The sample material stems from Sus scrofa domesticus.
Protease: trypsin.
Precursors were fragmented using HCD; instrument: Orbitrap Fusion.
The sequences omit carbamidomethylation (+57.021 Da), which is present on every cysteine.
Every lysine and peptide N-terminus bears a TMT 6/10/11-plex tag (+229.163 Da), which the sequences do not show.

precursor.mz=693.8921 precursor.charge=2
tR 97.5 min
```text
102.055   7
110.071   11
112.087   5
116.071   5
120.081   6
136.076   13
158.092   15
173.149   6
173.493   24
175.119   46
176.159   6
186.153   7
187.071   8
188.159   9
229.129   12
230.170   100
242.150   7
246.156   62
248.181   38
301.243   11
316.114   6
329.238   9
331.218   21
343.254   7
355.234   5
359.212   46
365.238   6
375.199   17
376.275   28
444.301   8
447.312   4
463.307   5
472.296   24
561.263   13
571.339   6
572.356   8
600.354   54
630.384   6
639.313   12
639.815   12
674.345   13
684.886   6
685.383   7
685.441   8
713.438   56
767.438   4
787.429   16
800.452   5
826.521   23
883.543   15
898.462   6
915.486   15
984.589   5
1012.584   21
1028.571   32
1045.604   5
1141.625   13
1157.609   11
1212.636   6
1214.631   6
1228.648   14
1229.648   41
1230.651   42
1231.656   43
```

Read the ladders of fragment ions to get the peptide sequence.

The precursor sits at m/z 693.8921 with charge 2+, so the neutral mass is 1385.770 Da.

y ions: C-terminus first, starting mass water plus a proton (19.018):
y1 175.119: +156.101 = R
y2 246.156: +71.037 = A
y3 375.199: +129.043 = E
y? 561.263: +186.064 = maybe W, or A + D, or E + G; order not shown
y? 674.345: +113.082 = L/I
y? 787.429: +113.084 = L/I
y? 915.486: +128.057 = Q
y? 1028.571: +113.085 = L/I
MH+ minus the last y ion: 358.21 = E with the terminal +229.16

We read the b series from the N-terminus, starting from a proton (1.007):
b1 359.212: +358.205 = E with the terminal +229.16
b2 472.296: +113.084 = L/I
b3 600.354: +128.058 = Q
b4 713.438: +113.084 = L/I
b5 826.521: +113.083 = L/I
b6 883.543: +57.022 = G
b7 1012.584: +129.041 = E
b8 1141.625: +129.041 = E
Subtracting water and the last b ion from MH+: 227.14 = maybe A + R, or L/I + N, or Q + V; order not shown

We match the spectrum to ELQLLGEEAR, calculated mass 1385.772 Da. The ladders do not distinguish L from I.

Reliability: firm
Assigned peaks:
* 175.119 = y1
* 246.156 = y2
* 375.199 = y3
* 561.263 = y5
* 674.345 = y6
* 787.429 = y7
* 915.486 = y8
* 1028.571 = y9
* 359.212 = b1
* 472.296 = b2
* 600.354 = b3
* 713.438 = b4
* 826.521 = b5
* 883.543 = b6
* 1012.584 = b7
* 1141.625 = b8
* 158.092 = y1-NH3
* 229.129 = y2-NH3
* 898.462 = y8-NH3
* 331.218 = a1
* 444.301 = a2
* 572.356 = a3
* 685.441 = a4
* 984.589 = a7
* 684.886 = precursor-H2O(2+)
* 685.383 = precursor-NH3(2+)
* 187.071 = int(GE)
* 242.150 = int(LQ)
* 316.114 = int(GEE)
* 355.234 = int(LQL)
* 102.055 = imm(E)
* 112.087 = imm(R-NH3)
* 230.170 = whole tag